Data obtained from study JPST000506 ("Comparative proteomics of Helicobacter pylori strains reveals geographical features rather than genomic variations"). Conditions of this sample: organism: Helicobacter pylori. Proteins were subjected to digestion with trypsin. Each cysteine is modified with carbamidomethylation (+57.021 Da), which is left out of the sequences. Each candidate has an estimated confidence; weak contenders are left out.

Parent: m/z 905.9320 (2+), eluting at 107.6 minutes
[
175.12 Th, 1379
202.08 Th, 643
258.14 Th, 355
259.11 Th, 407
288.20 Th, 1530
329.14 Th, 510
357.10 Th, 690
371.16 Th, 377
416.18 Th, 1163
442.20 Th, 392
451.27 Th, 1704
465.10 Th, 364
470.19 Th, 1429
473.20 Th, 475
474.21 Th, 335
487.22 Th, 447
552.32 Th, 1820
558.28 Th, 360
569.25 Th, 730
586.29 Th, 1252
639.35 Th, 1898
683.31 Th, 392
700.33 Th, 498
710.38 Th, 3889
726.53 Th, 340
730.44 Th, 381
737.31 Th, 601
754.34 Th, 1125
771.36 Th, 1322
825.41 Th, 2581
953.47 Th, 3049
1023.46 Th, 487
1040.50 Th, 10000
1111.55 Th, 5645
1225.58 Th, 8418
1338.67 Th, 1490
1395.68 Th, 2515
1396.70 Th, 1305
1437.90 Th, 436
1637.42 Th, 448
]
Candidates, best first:
  VDNSGLNASQDASTYIR (confidence 99%)
PTMs: none; Chemical formula: C74H119N23O30; Monoisotopic mass: 1809.8493 Da; Intensity explained: 87%; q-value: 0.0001
Matched peaks: 175.12 -> y1; 202.08 -> internal NS; 258.14 -> internal SGL; 259.11 -> internal NSG; 288.20 -> y2; 329.14 -> b3; 416.18 -> b4; 451.27 -> y3; 473.20 -> b5; 552.32 -> y4; 569.25 -> b6-NH3; 586.29 -> b6; 639.35 -> y5; 683.31 -> b7-NH3; 700.33 -> b7; 710.38 -> y6; 754.34 -> b8-NH3; 771.36 -> b8; 825.41 -> y7; 953.47 -> y8; 1023.46 -> y9-NH3; 1040.50 -> y9; 1111.55 -> y10; 1225.58 -> y11; 1338.67 -> y12; 1395.68 -> y13